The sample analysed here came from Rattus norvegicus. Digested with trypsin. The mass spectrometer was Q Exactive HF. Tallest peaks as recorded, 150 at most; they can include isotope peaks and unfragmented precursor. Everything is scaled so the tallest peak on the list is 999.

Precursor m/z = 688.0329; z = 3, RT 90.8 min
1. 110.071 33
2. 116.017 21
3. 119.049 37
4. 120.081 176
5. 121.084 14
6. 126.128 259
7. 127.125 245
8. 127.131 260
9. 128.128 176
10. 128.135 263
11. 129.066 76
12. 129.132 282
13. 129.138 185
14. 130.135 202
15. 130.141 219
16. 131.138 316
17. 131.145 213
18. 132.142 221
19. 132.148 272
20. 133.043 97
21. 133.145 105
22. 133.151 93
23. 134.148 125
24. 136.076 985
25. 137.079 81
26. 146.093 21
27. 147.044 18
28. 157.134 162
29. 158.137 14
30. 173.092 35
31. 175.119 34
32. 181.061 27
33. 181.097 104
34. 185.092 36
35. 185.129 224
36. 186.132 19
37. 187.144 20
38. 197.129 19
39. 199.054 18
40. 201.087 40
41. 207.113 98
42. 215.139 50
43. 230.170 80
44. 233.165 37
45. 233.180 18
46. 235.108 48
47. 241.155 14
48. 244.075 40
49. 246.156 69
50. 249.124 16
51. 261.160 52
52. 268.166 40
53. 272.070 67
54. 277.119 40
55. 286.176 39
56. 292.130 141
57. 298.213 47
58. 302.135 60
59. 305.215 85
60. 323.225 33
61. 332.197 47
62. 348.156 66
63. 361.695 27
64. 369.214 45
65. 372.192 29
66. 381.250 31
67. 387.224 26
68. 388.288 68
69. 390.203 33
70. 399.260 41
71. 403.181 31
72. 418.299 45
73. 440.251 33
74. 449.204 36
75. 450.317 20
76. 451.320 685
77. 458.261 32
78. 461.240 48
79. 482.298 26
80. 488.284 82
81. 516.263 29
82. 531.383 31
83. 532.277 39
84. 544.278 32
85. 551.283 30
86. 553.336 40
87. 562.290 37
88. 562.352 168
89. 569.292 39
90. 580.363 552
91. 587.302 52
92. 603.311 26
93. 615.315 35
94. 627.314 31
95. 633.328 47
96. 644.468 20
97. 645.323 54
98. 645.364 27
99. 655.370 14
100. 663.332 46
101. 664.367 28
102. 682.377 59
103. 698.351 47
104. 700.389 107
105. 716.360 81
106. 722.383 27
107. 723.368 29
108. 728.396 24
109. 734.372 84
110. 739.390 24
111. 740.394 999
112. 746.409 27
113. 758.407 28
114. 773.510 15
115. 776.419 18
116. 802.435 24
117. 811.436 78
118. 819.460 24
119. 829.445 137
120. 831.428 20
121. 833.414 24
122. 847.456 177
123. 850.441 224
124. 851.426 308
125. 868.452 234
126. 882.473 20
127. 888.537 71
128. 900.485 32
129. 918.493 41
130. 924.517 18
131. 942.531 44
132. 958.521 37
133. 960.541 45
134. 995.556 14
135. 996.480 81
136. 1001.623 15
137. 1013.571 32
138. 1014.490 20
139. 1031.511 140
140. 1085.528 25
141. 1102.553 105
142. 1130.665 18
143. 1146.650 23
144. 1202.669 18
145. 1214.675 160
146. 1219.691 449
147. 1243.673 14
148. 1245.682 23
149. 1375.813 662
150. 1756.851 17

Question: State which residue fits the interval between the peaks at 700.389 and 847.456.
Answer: The gap equals 147.067 and corresponds to phenylalanine (F), which has a residue mass of 147.068.

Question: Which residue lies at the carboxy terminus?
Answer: Residue: lysine (K).

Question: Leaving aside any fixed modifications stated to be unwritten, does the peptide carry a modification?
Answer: Yes; carbamidomethylation on C13 and a TMTpro tag on K15.

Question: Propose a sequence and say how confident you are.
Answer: LALTTAEFLAYQC(+57.02)EK(+304.21)
Confidence: 99%

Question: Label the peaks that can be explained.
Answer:
740.394  y3
136.076  Y immonium
451.320  y1
580.363  y2
131.138  tag reporter
851.426  y4-NH3
129.132  tag reporter
132.148  tag reporter
128.135  tag reporter
127.131  tag reporter
126.128  tag reporter
127.125  tag reporter
868.452  y4
185.129  b2
850.441  y4-H2O
132.142  tag reporter
130.141  tag reporter
131.145  tag reporter
130.135  tag reporter
129.138  tag reporter
847.456  b8
128.128  tag reporter
120.081  F immonium
562.352  y2-H2O
157.134  a2
292.130  int. YQ
1031.511  y5
829.445  b8-H2O
134.148  tag reporter
700.389  b7
133.145  tag reporter
1102.553  y6
207.113  int. AY-CO
133.043  C(cam) immonium
133.151  tag reporter
305.215  tag ion
137.079  Y immonium iso1
348.156  int. AEF
302.135  int. TAE
682.377  b7-H2O
261.160  int. FL
215.139  int. LT
235.108  int. AY
461.240  int. AEFL
332.197  int. FLA
298.213  b3
960.541  b9
942.531  b9-H2O
399.260  b4
268.166  int. ALT-H2O
553.336  b6-H2O
277.119  int. EF
201.087  int. AE
286.176  int. ALT
233.165  int. FL-CO
449.204  int. TAEF
173.092  int. TA
390.203  int. EFL
1013.571  b10-H2O
381.250  b4-H2O
403.181  int. TTAE
723.368  y3-NH3
372.192  int. EFL-H2O
516.263  y5^2+
722.383  y3-H2O
361.695  y3-H2O^2+
482.298  b5-H2O
387.224  int. ALTT
1085.528  y6-NH3
819.460  a8
187.144  int. LT-CO
1014.490  y5-NH3
197.129  int. LT-H2O
186.132  b2 iso1
249.124  int. EF-CO
121.084  F immonium iso1
158.137  a2 iso1

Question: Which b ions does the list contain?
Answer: b2, b3, b4, b7, b8 and b9.

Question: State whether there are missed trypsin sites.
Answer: Missed sites: 0.

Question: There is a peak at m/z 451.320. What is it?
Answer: At m/z 451.320: y1, corresponding to the last residue (K), charge 1+.

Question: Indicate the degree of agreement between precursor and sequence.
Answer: We calculate m/z 688.0332, so the error is -0.4 ppm.